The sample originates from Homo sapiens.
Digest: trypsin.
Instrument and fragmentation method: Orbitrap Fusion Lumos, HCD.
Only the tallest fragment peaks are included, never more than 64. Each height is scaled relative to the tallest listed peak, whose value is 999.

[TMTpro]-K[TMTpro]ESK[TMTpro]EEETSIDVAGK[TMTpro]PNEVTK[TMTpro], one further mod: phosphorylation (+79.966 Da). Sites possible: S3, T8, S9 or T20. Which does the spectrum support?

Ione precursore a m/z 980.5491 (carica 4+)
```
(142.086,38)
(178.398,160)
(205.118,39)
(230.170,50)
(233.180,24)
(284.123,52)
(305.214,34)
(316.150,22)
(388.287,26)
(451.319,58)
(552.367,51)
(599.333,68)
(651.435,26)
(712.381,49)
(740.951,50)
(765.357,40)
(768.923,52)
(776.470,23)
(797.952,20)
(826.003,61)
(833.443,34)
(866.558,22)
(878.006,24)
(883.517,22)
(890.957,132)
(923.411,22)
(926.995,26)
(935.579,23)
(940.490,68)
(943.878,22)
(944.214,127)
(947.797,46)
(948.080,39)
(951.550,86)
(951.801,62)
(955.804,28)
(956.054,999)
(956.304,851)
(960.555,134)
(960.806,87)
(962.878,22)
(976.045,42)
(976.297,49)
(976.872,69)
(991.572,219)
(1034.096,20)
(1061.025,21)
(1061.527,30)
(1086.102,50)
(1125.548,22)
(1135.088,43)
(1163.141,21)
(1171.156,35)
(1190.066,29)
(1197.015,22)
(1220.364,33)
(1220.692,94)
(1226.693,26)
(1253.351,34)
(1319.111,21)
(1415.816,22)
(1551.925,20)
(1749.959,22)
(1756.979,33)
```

site: S3 | peptide: [TMTpro]-K[TMTpro]ES[Phospho]K[TMTpro]EEETSIDVAGK[TMTpro]PNEVTK[TMTpro]. b7++ at 926.995, y18+++ at 962.878 and y16++ at 1163.141 will fit S3 but will not fit T8. It is S3, and not S9, that fits b7++ at 926.995, y18+++ at 962.878 and y16++ at 1163.141. Looking at y10++ at 826.003, b15+++ at 976.872 and y6 at 991.572, the match is with S3, not with T20.

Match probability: 99%
Peaks accounted for: 305.214: whole tag; 316.150: SID internal; 451.319: y1; 552.367: y2; 651.435: y3; 740.951: y8++; 776.470: y9++; 797.952: b5++; 826.003: y10++; 866.558: b2; 878.006: b7-H3PO4++; 883.517: y11++; 926.995: b7++; 935.579: b3-H3PO4; 956.054: prec-H3PO4++++; 956.304: prec-H3PO4++++ M+1; 962.878: y18+++; 976.045: prec-H2O++++; 976.297: prec-NH3++++; 976.872: b15+++; 991.572: y6; 1034.096: y14++; 1086.102: b11-H3PO4++; 1135.088: b11++; 1163.141: y16++; 1171.156: b13-H3PO4++; 1415.816: b15-H3PO4++; 1551.925: y9